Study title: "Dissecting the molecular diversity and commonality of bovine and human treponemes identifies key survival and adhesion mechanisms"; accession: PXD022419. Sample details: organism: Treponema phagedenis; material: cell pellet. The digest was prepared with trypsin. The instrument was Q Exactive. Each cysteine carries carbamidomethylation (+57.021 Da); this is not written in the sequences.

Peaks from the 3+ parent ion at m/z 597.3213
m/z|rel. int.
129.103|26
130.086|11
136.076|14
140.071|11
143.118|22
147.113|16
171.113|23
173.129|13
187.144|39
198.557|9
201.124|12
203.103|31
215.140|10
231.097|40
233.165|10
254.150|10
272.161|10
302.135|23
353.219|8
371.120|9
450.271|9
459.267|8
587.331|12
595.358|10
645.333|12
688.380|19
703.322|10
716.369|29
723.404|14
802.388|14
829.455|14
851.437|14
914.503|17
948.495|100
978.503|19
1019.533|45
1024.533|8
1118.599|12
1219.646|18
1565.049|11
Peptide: TEAVAVTVAPYTHGFVK
Probability correct: 99%
Also possible: -
Molecular formula: C83H128N20O24
Calculated mass: 1788.9410 Da
Cleavages seen: 11 of 16
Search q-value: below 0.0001
Source protein: Efflux RND transporter periplasmic adaptor subunit (FUT82_12195, A0A0B7GRZ7)
Location: 293-309
Observed mass: 1788.942 Da
Annotation: 129.103 (y1-H2O) | 130.086 (y1-NH3) | 136.076 (immonium Y) | 143.118 (int(AV-CO)) | 147.113 (y1) | 171.113 (int(AV)) | 173.129 (int(VT-CO)) | 201.124 (int(VT)) | 203.103 (a2) | 231.097 (b2) | 254.150 (int(AVT-H2O)) | 272.161 (int(AVT)) | 302.135 (b3) | 450.271 (y4) | 587.331 (y5) | 688.380 (y6) | 703.322 (int(PYTHGF)) | 851.437 (y7) | 948.495 (y8) | 1019.533 (y9) | 1118.599 (y10) | 1219.646 (y11)
Probable co-eluting peptide: MSFLAADVNAR (2+), giving 459.267 (y4) | 645.333 (y6) | 716.369 (y7) | 829.455 (y8)